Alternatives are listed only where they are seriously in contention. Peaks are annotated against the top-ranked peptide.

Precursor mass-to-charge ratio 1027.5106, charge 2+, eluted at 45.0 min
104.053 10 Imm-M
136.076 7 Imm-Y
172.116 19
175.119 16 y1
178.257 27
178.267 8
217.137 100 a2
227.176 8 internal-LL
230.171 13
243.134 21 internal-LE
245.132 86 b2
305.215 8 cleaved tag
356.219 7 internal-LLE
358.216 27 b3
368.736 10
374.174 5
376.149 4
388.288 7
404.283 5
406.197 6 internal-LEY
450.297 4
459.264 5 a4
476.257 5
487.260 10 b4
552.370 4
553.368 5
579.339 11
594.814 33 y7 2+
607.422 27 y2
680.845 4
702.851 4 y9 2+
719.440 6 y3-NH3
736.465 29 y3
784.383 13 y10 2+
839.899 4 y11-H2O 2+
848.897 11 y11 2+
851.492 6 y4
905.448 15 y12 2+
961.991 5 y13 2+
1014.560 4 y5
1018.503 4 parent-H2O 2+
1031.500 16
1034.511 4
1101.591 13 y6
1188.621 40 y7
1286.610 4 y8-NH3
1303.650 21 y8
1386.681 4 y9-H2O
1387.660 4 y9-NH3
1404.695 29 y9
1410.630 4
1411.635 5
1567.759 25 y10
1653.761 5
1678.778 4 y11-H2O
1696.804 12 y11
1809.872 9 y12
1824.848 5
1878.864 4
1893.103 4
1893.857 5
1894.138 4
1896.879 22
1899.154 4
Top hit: MLLEYTDSSYDEK(+304.21)R
Reliability: secure
Calculated mass: 2052.9999 Da | Precursor mass error: +3.3 ppm | Bond coverage: 13 of 13 | Protein match: Glutathione S-transferase Mu 1 (Gstm1, P10649) | Protein positions: 19-32 | Species: Mus musculus | Measured neutral mass: 2053.007 Da | Stretches of unproven order: none

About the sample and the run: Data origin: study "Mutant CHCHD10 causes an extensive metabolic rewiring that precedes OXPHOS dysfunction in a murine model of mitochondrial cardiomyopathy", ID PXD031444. Sample from Mus musculus. Experimental condition: material: heart. Peptides were produced with trypsin as the protease. Spectra were acquired by HCD fragmentation; the instrument was Orbitrap Fusion Lumos.